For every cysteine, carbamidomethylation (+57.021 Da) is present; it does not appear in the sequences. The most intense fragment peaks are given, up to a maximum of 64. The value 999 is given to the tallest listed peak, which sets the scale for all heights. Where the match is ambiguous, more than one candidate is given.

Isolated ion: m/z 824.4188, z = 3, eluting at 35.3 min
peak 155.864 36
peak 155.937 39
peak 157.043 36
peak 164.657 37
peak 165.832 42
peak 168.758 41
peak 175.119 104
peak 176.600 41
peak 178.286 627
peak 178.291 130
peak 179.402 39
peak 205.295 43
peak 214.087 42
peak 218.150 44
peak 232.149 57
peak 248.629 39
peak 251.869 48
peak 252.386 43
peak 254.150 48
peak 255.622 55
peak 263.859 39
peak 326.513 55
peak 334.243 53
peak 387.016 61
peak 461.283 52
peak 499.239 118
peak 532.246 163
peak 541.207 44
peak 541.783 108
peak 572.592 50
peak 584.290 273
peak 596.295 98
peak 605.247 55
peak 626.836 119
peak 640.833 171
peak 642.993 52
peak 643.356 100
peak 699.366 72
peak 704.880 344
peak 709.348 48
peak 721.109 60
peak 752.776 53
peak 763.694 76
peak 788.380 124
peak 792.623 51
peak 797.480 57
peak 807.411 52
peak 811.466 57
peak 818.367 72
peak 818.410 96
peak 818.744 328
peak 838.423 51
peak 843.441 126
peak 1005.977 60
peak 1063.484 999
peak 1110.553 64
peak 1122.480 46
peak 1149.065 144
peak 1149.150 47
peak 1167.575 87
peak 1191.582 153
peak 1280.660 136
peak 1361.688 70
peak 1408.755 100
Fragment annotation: 1063.484 y9; 704.880 b12(2+); 818.744 precursor-NH3(3+); 584.290 b10(2+); 640.833 b11(2+); 532.246 y9(2+); 1191.582 y10; 1149.065 b20(2+); 1280.660 b11; 499.239 b8(2+); 175.119 y1; 643.356 b5; 1408.755 b12; 596.295 y10(2+); 818.410 precursor-H2O(3+); 1167.575 b10; 1361.688 y12; 1110.553 b9; 1005.977 b17(2+); 461.283 y4
Leading candidate: IRFPEHCGIGIKPCSEEGTKR
Match confidence: highly likely
Modified residues: only the fixed ones | Chemical formula: C105H171N33O32S2 | Monoisotopic mass: 2470.2209 Da | Precursor error: +5.5 ppm | Bond coverage: 8 of 20 | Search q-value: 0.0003 | Protein's organism: Escherichia coli | Precursor neutral mass: 2470.235 Da

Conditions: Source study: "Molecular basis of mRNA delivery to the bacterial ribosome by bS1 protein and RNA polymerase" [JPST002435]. The sample was sourced from Escherichia coli. Conditions of this sample: fraction: peptide SEC fraction 10. Digest: trypsin. Data were collected with HCD fragmentation on Orbitrap Fusion Lumos.